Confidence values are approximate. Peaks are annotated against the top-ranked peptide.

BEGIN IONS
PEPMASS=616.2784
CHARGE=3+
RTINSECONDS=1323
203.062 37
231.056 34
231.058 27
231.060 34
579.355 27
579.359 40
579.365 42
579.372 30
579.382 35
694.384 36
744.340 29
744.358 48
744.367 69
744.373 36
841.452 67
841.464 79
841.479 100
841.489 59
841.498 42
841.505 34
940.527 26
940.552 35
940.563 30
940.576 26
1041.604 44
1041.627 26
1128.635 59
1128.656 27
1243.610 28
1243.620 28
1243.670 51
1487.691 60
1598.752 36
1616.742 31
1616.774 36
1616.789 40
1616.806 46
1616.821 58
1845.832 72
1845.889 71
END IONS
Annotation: 579.359 is y4, 694.384 is y5, 841.452 is y6, 940.527 is y7, 1243.620 is y10, 1487.691 is y12, 744.358 is y12(2+), 1616.742 is y13, 231.060 is b2, 1598.752 is y13-H2O, 203.062 is a2
First choice: DDEDEDSTVFDIKYR
Estimated confidence: 0.99
Alternative assignments: none found
Mods: none
Elemental formula: C78H115N19O33
Precursor mass error: +12.4 ppm
Intensity explained: 26%
Cleavages seen: 7 of 14
Protein match: Membrane protein FAM174B (FAM174B, Q3ZCQ3)
Species: Homo sapiens
Measured neutral mass: 1845.813 Da

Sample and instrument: Sample source (organism): Homo sapiens. Measurement was carried out with no protease digestion. Instrument | TripleTOF 5600.